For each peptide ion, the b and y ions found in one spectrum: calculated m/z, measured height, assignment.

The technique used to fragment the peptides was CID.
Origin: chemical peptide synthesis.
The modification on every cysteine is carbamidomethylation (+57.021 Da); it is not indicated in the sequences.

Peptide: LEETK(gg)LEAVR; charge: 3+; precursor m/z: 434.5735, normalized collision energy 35
474.267[100] [y4]
345.224[81] [y3]
530.293[68] [y8 2+]
414.727[51] [b6 2+]
243.134[47] [b2]
587.351[36] [y5]
479.248[33] [b7 2+]
594.815[33] [y9 2+]
473.224[23] [b4]
465.772[20] [y7 2+]
294.179[18] [y5 2+]
358.185[17] [b5 2+]
274.187[15] [y2]
715.362[15] [b5]
372.177[11] [b3]
175.119[10] [y1]
514.767[9] [b8 2+]
828.446[6] [b6]
829.489[4] [y6]
564.301[3] [b9 2+]

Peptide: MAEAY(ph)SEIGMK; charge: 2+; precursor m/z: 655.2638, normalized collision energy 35
978.400[100] [y8]
646.194[89] [b5]
907.363[80] [y7]
335.175[60] [y3]
554.225[54] [y9 2+]
664.333[47] [y6]
332.127[36] [b3]
589.744[36] [y10 2+]
448.259[27] [y4]
403.165[22] [b4]
1107.443[22] [y9]
203.085[19] [b2]
975.353[19] [b8]
577.301[13] [y5]
1178.480[12] [y10]
1163.415[11] [b10]
454.185[8] [y7 2+]
862.269[8] [b7]
278.153[5] [y2]
289.154[5] [y5 2+]
332.670[5] [y6 2+]
489.704[5] [y8 2+]
733.226[4] [b6]
1032.374[3] [b9]

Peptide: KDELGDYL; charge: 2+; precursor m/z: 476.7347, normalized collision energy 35
821.368[100] [b7]
467.214[50] [y4]
658.304[44] [b6]
486.256[28] [b4]
295.165[26] [y2]
411.187[15] [b7 2+]
373.172[9] [b3]
543.277[8] [b5]
580.298[8] [y5]
410.192[6] [y3]
244.129[3] [b2]
709.340[2] [y6]

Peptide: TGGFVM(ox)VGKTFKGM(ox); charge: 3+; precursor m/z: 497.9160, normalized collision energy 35
667.336[100] [y12 2+]
695.846[47] [y13 2+]
565.291[39] [y10 2+]
638.825[21] [y11 2+]
663.847[10] [b13 2+]
515.757[8] [y9 2+]
635.337[8] [b12 2+]
159.076[4] [b2]
363.166[4] [b4]
216.098[3] [b3]
392.705[2] [y7 2+]
447.231[2] [b9 2+]
462.235[2] [b5]
599.286[2] [y5]
364.194[1] [y6 2+]
442.239[1] [y8 2+]

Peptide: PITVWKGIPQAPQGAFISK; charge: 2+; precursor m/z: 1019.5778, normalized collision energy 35
1143.616[100] [y11]
895.540[58] [b8]
1313.721[33] [y13]
847.467[21] [y8]
1191.688[13] [b11]
1441.816[9] [y14]
725.434[8] [b6]
782.456[8] [b7]
914.509[7] [y17 2+]
597.340[6] [b5]
918.504[6] [y9]
1627.896[6] [y15]
1256.700[5] [y12]
411.260[4] [b4]
814.451[4] [y15 2+]
1120.651[4] [b10]
863.986[3] [y16 2+]
1544.858[3] [b15]
494.297[2] [y4]
622.356[2] [y6]
903.009[2] [b17 2+]
946.525[2] [b18 2+]
971.051[2] [y18 2+]
992.593[2] [b9]
1691.927[2] [b16]
312.192[1] [b3]
596.348[1] [b11 2+]
721.412[1] [y14 2+]
846.467[1] [b16 2+]
1416.800[1] [b13]
1805.011[1] [b17]

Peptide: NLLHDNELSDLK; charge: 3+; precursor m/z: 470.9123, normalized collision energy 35
592.301[100] [y10 2+]
462.256[17] [y4]
575.340[11] [y5]
576.270[11] [b10 2+]
593.304[11] [b5]
228.134[8] [b2]
260.197[8] [y2]
418.698[6] [b7 2+]
648.843[5] [y11 2+]
409.716[3] [y7 2+]
535.759[3] [y9 2+]
836.390[3] [b7]
288.174[2] [y5 2+]
375.224[1] [y3]